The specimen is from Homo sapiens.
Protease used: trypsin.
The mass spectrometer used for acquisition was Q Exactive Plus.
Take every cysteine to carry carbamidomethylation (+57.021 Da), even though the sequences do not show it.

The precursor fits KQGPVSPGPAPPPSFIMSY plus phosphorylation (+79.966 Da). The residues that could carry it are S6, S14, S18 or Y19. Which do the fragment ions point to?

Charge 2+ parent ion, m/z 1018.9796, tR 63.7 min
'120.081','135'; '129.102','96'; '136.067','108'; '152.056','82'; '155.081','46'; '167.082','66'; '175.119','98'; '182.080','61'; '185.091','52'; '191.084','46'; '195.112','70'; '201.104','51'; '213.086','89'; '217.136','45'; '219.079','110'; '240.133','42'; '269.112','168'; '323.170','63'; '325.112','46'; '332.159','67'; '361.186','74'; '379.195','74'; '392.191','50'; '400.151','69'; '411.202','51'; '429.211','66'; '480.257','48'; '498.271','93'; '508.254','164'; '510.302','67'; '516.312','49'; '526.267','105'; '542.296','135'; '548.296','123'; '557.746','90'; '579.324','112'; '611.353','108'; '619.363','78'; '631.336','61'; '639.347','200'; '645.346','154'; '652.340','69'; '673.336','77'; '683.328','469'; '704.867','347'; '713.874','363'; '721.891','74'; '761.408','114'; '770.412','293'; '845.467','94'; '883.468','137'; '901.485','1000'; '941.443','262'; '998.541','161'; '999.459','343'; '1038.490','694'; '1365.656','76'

With the modification at S6, the peptide reads KQGPVS(ph)PGPAPPPSFIMSY. Localization to S6 is in line with y8 at 941.443, b10 at 999.459 and y9 at 1038.490; localization to S14 is not. Placement on S6 fits y8 at 941.443, b10 at 999.459 and y9 at 1038.490; placement on S18 does not. y8 at 941.443, b10 at 999.459 and y9 at 1038.490 can be matched with the modification on S6, but not with it on Y19.

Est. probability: 0.99
Annotation: Imm-F = 120.081; int. GP = 155.081; int. PS-H2O = 167.082; y1 = 182.080; int. PS = 185.091; int. MS-CO = 191.084; int. PP = 195.112; int. MS = 219.079; b2-NH3 = 240.133; y2 = 269.112; int. PGPA = 323.170; int. PSF = 332.159; int. PPPS = 379.195; y3 = 400.151; int. PPSF = 429.211; b5 = 510.302; int. PPSFI = 542.296; b12-H3PO4²⁺ = 548.296; b6-H3PO4 = 579.324; int. PPPSFI = 639.347; int. PPSFIM = 673.336; b15-H3PO4²⁺ = 713.874; b16-H3PO4²⁺ = 770.412; b10-H3PO4 = 901.485; y8 = 941.443; b11-H3PO4 = 998.541; b10 = 999.459; y9 = 1038.490